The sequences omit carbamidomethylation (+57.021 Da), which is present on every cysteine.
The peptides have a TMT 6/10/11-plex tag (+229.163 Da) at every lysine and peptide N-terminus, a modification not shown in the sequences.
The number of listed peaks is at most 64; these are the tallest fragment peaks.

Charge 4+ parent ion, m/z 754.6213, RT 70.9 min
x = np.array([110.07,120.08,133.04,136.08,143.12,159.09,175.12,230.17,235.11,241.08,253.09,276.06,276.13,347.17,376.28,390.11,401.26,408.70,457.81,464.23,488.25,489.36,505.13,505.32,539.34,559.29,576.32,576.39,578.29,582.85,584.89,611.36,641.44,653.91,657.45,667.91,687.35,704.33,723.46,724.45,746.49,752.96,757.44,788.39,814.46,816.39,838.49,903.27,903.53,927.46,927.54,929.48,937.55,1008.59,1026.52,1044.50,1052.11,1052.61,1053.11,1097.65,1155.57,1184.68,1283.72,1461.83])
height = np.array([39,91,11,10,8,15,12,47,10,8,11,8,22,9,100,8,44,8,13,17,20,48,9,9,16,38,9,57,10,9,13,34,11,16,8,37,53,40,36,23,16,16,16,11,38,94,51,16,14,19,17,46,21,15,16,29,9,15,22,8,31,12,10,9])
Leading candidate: EEAQEIDCNDEAVFQAVDFSLK (secure, 99%)
Mods: only the fixed ones; Elemental formula: C125[13C]8H205N29[15N]2O46S; Theoretical neutral mass: 3014.4585 Da; Precursor error: -0.8 ppm; Bond coverage: 14 of 21; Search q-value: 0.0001; Neutral mass: 3014.456 Da
Labelled peaks:
y1 +K	376.28
y2 +L	489.36
y3 +S	576.39
y4 +F	723.46
y5 +D	838.49
y6 +V	937.55
y7 +A	1008.59
y9 +FQ	1283.72
b2 +EE	488.25
b3 +A	559.29
b4 +Q	687.35
b5 +E	816.39
b6 +I	929.48
b7 +D	1044.50
internal FS	235.11
internal DC	276.06
internal FQ	276.13
internal FQA	347.17
internal DCN	390.11
internal DCND	505.13
Imm-F	120.08
Imm-C(cam)	133.04
cleaved tag	230.17
Likely also present: VKDLYSGLIGPLIVCR [z=3] - y1 175.12, y6 757.44, y7 814.46, y8 927.54, y10 1097.65, y11 1184.68

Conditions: The sample was prepared from Mus musculus. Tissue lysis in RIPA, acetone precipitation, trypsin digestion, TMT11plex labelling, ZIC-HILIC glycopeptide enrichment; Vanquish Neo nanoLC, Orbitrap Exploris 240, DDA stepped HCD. Sample details: strain: C57BL/6N; sex: male and female mixed in TMT set. Peptides were generated by digestion with trypsin. Acquisition details: instrument Orbitrap Exploris 240, fragmentation HCD.